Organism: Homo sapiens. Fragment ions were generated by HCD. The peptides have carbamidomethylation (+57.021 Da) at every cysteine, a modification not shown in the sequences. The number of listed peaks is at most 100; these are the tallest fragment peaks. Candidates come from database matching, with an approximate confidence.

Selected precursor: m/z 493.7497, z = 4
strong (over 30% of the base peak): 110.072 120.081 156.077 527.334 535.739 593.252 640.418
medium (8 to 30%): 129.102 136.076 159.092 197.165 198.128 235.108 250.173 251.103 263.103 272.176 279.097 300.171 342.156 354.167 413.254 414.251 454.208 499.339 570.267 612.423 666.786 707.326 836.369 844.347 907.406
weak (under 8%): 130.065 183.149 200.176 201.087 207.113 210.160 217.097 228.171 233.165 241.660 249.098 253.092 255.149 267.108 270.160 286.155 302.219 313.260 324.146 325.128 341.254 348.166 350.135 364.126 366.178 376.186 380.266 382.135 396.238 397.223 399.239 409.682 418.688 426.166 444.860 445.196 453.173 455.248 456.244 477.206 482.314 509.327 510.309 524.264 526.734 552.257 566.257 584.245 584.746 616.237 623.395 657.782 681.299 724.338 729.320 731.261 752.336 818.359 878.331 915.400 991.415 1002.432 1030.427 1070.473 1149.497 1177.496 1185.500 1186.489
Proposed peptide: KVWLLFDYAEHDLWH
Assignment confidence: 0.99
Next best: none
Modified residues: none
Theoretical neutral mass: 1970.9679 Da
Precursor error: +0.9 ppm
Share of listed intensity explained: 81%
Measured neutral mass: 1970.970 Da
Order not fixed by the main ion series: K1-V2, D12-L13
Assigned peaks: 110.072 -> immonium H, 120.081 -> immonium F, 136.076 -> immonium Y, 156.077 -> y1+, 159.092 -> immonium W, 200.176 -> a2+, 201.087 -> internal-AE, 207.113 -> internal-YA-CO, 210.160 -> b2-H2O+, 228.171 -> b2+, 235.108 -> internal-YA, 249.098 -> internal-EH-H2O, 251.103 -> internal-DY-CO, 253.092 -> internal-HD, 263.103 -> internal-FD, 267.108 -> internal-EH, 272.176 -> internal-WL-CO, 279.097 -> internal-DY, 286.155 -> internal-VW, 300.171 -> internal-WL, 324.146 -> y2-H2O+, 342.156 -> y2+, 350.135 -> internal-DYA, 354.167 -> y5++, 364.126 -> internal-EHD-H2O, 366.178 -> internal-HDL, 376.186 -> internal-LFD, 382.135 -> internal-EHD, 396.238 -> b3-H2O+, 397.223 -> b3-NH3+, 399.239 -> internal-VWL, 409.682 -> y6-H2O++, 413.254 -> internal-WLL, 414.251 -> b3+, 418.688 -> y6++, 426.166 -> internal-FDY, 444.860 -> y10+++, 445.196 -> y10+++ 13C, 453.173 -> internal-AEHD, 454.208 -> y7++, 499.339 -> a4+, 509.327 -> b4-H2O+, 510.309 -> b4-NH3+, 526.734 -> y8-H2O++, 527.334 -> b4+, 535.739 -> y8++, 552.257 -> y4-H2O+, 570.267 -> y4+, 584.245 -> y9-H2O++, 584.746 -> y9-H2O++ 13C, 593.252 -> y9++, 612.423 -> a5+, 623.395 -> b5-NH3+, 640.418 -> b5+, 657.782 -> y10-H2O++, 666.786 -> y10++, 707.326 -> y5+, 818.359 -> y6-H2O+, 836.369 -> y6+, 907.406 -> y7+, 1070.473 -> y8+, 1185.500 -> y9+